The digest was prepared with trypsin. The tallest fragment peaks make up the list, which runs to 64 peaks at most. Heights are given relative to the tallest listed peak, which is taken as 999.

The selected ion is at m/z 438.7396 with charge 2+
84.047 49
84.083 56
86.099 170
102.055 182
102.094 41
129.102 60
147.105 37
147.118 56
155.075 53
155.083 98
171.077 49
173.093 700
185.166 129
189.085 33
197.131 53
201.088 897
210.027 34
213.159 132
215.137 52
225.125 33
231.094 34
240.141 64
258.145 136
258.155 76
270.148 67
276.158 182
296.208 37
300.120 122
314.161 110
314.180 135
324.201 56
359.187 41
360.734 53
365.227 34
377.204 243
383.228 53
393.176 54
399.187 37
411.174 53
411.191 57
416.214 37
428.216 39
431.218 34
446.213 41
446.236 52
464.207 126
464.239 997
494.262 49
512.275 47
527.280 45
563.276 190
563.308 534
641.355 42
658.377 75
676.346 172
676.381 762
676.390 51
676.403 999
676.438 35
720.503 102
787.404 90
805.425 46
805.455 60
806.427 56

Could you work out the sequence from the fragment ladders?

The precursor at m/z 438.7396, charge 2+, has a neutral mass of 875.465 Da.

y series, read from the C-terminus, beginning at water plus a proton (19.018):
y1 147.118: +128.100 = K
y2 276.158: +129.040 = E
y3 377.204: +101.046 = T
y4 464.239: +87.035 = S
y5 563.308: +99.069 = V
y6 676.390: +113.082 = L/I
y7 805.425: +129.035 = E
From the final y ion to the full peptide (MH+): 71.05 = A

b series, N-terminal residue first, counted from a proton (1.007):
b2 201.088: +200.081 = perhaps A + E (order unknown)
b3 314.180: +113.092 = L/I

The peptide that matches is AELVSTEK, with a calculated mass of 875.460 Da. Telling L from I takes more than these masses.

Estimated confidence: 0.99
Interpreted peaks: {"imm E-H2O": 84.047, "imm K-NH3": 84.083, "imm L/I": 86.099, "imm E": 102.055, "y1-H2O": 129.102, "y1": 147.118, "internal-ST-H2O": 171.077, "a2": 173.093, "internal-LV-CO": 185.166, "internal-ST": 189.085, "b2": 201.088, "internal-LV": 213.159, "y2-H2O": 258.145, "y2": 276.158, "b3": 314.180, "y3-H2O": 359.187, "y3": 377.204, "y4-H2O": 446.236, "y4": 464.239, "y5": 563.308, "y6-H2O": 658.377, "y6": 676.390, "y7-H2O": 787.404, "y7": 805.425}